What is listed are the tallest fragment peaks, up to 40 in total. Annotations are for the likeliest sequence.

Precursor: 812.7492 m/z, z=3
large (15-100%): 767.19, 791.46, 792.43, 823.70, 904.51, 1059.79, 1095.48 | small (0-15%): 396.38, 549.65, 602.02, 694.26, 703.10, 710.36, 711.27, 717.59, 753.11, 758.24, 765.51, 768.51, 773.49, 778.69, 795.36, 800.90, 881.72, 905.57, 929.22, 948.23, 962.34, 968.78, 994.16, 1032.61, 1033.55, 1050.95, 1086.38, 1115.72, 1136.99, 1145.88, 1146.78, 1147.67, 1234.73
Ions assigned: y7 at 791.46; y7^2+ at 396.38; y8 at 904.51; y9 at 1032.61; y10 at 1147.67; y11 at 1234.73; y14^2+ at 778.69; b7 at 768.51; b8 at 881.72; b10 at 1115.72; b11^2+ at 602.02; b13^2+ at 703.10; b14^2+ at 767.19; b15^2+ at 823.70; b18^2+ at 994.16; b19^2+ at 1059.79; b20^2+ at 1095.48; y7-H2O at 773.49; b14-H2O^2+ at 758.24; b21^2+ or y21-H2O^2+ at 1145.88; y7 iso1 at 792.43; y8 iso1 at 905.57
Candidates, best first:
* KQLLDAVLSFSSDQLPEDMATK [high]
PTMs: none
Elemental formula: C106H174N26O37S
Monoisotopic mass: 2435.2254 Da
Error: +0.2 ppm
Backbone bonds with an ion: 11 of 21
Neutral mass: 2435.226 Da

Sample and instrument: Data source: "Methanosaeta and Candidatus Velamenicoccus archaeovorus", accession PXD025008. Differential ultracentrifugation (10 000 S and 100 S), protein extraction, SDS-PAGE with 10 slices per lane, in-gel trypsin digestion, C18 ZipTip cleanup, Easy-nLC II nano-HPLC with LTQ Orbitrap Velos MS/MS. Conditions of this sample: run type: fraction series; organism: Methanosaeta and Candidatus Velamenicoccus archaeovorus (enrichment culture); material: cells; medium: methanogenic medium with limonene as carbon source; extract: 10 000 S pellet (10kS cells); fraction: gel slice 04. Proteolytic enzyme: trypsin. The peptide ions were fragmented by CID; the mass spectrometer was LTQ Orbitrap Velos. Low-resolution MS/MS; allow 0.5 m/z on fragment masses.